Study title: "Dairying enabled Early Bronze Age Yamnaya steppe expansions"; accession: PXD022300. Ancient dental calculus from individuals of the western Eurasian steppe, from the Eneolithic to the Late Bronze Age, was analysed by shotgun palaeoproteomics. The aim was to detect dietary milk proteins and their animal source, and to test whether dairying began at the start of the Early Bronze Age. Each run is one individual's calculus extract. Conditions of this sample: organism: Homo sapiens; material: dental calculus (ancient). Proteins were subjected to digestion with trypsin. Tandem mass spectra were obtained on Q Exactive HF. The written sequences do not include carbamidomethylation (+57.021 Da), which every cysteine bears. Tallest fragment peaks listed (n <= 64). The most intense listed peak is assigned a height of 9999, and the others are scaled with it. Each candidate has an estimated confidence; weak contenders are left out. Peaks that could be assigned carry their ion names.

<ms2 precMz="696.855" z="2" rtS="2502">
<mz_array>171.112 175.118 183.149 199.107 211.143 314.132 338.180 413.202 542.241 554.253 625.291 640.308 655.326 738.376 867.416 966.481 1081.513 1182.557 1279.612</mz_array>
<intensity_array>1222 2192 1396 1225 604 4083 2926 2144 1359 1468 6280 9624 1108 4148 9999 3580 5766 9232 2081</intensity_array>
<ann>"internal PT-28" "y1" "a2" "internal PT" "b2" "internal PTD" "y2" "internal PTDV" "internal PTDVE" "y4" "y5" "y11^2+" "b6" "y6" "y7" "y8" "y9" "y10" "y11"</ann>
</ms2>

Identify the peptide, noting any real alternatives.
1. IPTDVEIASEYR, probability 0.99

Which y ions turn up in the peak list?
y1, y2, y4, y5, y6, y7, y8, y9, y10 and y11.